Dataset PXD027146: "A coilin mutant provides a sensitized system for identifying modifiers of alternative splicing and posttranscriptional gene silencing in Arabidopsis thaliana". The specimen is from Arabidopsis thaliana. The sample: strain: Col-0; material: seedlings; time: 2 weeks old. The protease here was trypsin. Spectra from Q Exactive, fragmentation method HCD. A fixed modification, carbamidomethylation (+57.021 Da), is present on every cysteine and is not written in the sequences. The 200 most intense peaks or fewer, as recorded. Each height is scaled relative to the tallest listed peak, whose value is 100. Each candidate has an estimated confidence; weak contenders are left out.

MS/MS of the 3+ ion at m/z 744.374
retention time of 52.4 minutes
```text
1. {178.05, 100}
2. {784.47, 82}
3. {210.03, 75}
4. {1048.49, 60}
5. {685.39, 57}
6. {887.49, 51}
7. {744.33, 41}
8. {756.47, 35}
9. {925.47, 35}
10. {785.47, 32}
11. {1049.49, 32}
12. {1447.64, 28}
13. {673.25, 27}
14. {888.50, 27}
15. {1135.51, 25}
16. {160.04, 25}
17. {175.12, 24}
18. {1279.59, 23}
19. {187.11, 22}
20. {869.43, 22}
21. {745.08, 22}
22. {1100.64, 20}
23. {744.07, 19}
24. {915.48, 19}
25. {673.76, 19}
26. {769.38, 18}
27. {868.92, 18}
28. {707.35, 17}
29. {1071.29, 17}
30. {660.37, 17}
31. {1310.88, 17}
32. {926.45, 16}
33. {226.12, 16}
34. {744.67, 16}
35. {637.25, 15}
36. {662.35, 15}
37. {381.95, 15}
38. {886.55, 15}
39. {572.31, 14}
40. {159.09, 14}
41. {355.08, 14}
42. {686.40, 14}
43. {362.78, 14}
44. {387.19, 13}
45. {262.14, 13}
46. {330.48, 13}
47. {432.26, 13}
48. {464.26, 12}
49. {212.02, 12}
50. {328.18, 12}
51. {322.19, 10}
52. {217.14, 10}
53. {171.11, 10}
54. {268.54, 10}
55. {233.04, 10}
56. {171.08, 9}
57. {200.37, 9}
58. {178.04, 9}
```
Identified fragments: 175.12 [y1 +R], 322.19 [y2 +F], 464.26 [y4 +AA], 707.35 [y6 +GW], 1048.49 [y9 +PDE], 1135.51 [y10 +S], 1279.59 [y12 +GS], 1447.64 [y14 +PA], 572.31 [b5], 685.39 [b6 +I], 784.47 [b7 +V], 432.26 [b8-H2O²⁺], 756.47 [a7], 226.12 [PAG internal], 159.09 [immonium W], 785.47 [b7 M+1], 1049.49 [y9 M+1]
Putative peptide: NRSTIIVPAGSSPDEGWAAFR (fairly confident, 90%)
PTMs: none; Monoisotopic mass: 2230.1131 Da; Order not fixed by the main ion series: N1-I5, P8-A9, G10-S11, P13-E15, G16-W17